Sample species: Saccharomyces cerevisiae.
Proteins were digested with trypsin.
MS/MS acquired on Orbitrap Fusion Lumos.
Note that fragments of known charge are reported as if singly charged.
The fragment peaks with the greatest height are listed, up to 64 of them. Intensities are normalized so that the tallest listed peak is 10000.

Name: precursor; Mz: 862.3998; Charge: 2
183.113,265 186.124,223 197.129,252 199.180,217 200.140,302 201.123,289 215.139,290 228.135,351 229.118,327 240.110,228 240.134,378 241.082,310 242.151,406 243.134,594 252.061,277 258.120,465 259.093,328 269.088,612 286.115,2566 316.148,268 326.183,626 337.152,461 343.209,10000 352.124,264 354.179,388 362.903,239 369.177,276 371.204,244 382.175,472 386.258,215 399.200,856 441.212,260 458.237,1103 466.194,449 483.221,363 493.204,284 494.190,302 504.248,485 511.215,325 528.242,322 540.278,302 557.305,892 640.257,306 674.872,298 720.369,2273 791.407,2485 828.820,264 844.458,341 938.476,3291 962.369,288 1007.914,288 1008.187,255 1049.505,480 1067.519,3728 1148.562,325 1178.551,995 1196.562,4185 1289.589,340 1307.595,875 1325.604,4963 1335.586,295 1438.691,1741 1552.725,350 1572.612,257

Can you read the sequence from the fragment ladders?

Precursor neutral mass is 1722.785 Da (m/z 862.3998, charge state 2+).

y series, C-terminal residue first, counted from water plus a proton (19.018):
y(n) 343.209: +324.191 = an unread stretch
y(n) 458.237: +115.028 = D
y(n) 557.305: +99.068 = V
y(n) 720.369: +163.064 = Y
y(n) 791.407: +71.038 = A
y(n) 938.476: +147.069 = F
y(n) 1067.519: +129.043 = E
y(n) 1196.562: +129.043 = E
y(n) 1325.604: +129.042 = E
y(n) 1438.691: +113.087 = L/I
y(n) 1552.725: +114.034 = N
Intact peptide (MH+) less the final y ion: 171.07 = a gap (could be G + N, in either order)

b series, N-terminal residue first, counted from a proton (1.007):
b(n) 286.115: +285.108 = an unread stretch
b(n) 399.200: +113.085 = L/I
b(n) 528.242: +129.042 = E

Reading, N- to C-terminus: [171.07]NLEEEFAYVD[324.191] (unresolved stretches are given as masses). Read L as L or I.

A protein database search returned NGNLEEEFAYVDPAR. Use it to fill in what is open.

171.07 Da is NG, whose residues add up to 171.064.
324.191 Da is PAR, whose residues add up to 324.191.
The peptide's calculated mass is 1722.785 Da.

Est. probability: 0.99
Explained peaks:
int NL-CO: 200.14
int LE-CO: 215.14
int NL: 228.14
int EE-H2O: 241.08
int LE: 243.13
a(3): 258.12
int EE: 259.09
b(3)-NH3: 269.09
b(3): 286.12
y(3)-NH3: 326.18
y(3): 343.21
a(4): 371.20
b(4)-NH3: 382.18
b(4): 399.20
y(4)-NH3: 441.21
y(4): 458.24
b(5)-NH3: 511.22
b(5): 528.24
y(5)-NH3: 540.28
y(5): 557.31
b(6)-NH3: 640.26
y(6): 720.37
y(7): 791.41
y(8): 938.48
y(9)-H2O: 1049.51
y(9): 1067.52
y(10)-H2O: 1178.55
y(10): 1196.56
y(11)-H2O: 1307.60
y(11): 1325.60
y(12): 1438.69
y(13): 1552.73